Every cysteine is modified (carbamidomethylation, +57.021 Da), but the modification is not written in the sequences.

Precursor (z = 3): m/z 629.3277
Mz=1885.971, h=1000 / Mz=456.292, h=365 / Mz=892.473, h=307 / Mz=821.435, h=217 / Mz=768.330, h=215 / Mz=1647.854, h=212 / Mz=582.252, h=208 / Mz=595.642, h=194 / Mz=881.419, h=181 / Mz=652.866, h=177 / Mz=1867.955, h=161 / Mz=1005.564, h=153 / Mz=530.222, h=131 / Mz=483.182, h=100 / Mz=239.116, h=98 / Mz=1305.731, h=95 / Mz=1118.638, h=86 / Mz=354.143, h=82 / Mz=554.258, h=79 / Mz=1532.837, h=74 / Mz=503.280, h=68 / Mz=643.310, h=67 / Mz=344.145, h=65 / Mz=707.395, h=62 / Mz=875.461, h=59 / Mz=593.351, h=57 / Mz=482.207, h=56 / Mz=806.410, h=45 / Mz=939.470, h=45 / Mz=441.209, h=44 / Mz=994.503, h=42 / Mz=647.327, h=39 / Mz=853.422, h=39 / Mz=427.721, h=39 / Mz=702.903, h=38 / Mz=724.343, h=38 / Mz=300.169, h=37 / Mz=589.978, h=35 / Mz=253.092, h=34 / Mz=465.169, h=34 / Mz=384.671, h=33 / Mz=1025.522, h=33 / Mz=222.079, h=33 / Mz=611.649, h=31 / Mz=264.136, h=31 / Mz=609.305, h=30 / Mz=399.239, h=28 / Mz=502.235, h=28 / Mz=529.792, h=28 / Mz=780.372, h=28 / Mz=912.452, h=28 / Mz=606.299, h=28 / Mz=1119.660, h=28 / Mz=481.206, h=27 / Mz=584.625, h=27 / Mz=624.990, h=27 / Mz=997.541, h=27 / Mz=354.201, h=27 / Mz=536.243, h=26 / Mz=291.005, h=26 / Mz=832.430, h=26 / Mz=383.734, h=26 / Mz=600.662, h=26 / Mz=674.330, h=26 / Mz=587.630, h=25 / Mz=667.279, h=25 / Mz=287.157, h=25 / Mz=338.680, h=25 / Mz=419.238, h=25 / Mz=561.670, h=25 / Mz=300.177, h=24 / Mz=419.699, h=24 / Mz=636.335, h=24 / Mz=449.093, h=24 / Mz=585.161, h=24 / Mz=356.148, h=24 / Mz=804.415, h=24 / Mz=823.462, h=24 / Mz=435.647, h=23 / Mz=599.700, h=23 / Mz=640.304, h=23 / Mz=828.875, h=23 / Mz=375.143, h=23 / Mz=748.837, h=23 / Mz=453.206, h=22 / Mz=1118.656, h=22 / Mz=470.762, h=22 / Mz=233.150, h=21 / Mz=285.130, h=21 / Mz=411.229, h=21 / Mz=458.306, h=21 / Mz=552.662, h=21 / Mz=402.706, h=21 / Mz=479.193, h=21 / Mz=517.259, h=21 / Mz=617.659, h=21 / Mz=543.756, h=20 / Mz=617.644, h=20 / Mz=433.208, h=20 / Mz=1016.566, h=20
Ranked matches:
1. THDEVWILANNHPIAR (secure)
Elemental formula: C84H128N26O24
Calculated monoisotopic mass: 1884.9595 Da
Explained intensity: 71%
Cleavages seen: 12 of 15
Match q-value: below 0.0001
Stretches of unproven order: P13-R16
Peaks accounted for:
b(2)+ 239.12
HD internal 253.09
WI internal 300.17
DEV internal 344.15
b(3)+ 354.14
y(6)++ 354.20
b(6)++ 384.67
VWI internal 399.24
y(7)-NH3++ 402.71
y(7)++ 411.23
HPIA internal 419.24
b(7)++ 441.21
y(4)+ 456.29
b(4)-H2O+ 465.17
HDEV internal 481.21
b(4)+ 483.18
y(9)++ 503.28
DEVW internal 530.22
a(5)+ 554.26
b(5)+ 582.25
y(5)+ 593.35
y(15)+++ 595.64
b(11)++ 647.33
y(11)++ 652.87
y(6)+ 707.40
b(6)+ 768.33
y(7)-NH3+ 804.42
y(7)+ 821.44
a(7)+ 853.42
y(8)-NH3+ 875.46
b(7)+ 881.42
y(8)+ 892.47
b(8)+ 994.50
y(9)+ 1005.56
y(10)+ 1118.64
y(13)+ 1532.84
y(14)+ 1647.85
p+ 1885.97

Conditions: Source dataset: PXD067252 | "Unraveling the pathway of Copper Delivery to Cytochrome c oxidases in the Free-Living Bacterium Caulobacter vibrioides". Species of origin: Caulobacter vibrioides NA1000. Sample conditions: strain: NA1000; material: whole cells. Peptides were generated by digestion with trypsin. Acquisition instrument: timsTOF Pro.